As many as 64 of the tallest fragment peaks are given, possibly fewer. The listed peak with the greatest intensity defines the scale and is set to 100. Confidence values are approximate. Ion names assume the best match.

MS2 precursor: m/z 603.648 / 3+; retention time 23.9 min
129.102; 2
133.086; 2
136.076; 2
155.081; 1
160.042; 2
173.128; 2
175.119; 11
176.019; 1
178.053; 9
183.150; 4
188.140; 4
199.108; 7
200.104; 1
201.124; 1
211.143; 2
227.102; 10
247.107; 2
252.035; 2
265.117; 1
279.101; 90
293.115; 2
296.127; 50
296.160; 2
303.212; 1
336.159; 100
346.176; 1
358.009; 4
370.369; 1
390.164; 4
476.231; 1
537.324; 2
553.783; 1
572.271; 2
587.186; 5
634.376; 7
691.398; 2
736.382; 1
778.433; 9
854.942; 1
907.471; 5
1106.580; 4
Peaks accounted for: 175.119: y_1+ +R; 303.212: y_2+ +K; 537.324: y_4+ +PH; 634.376: y_5+ +P; 691.398: y_6+ +G; 778.433: y_7+ +S; 907.471: y_8+ +E; 1106.580: y_10+ +AQ; 553.783: y_10++; 211.143: b_2+ +LP; 183.150: a_2+; 136.076: imm Y
Likeliest peptide: LPEYTVAQESGPPHKR (strong)
Calculated mass: 1807.9217 Da
Share of listed intensity explained: 14%
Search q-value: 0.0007
Order not fixed by the main ion series: L1-P2, E3-V6, A7-Q8, P13-H14

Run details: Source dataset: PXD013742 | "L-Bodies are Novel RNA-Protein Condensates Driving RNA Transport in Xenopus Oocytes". In terms of species, the sample is from Xenopus laevis. Conditions of this sample: material: oocyte lysate, cross-linked, size-exclusion void-volume fractions; time: stage II oocyte. The protease used was trypsin. What were the spectra measured on? Q Exactive.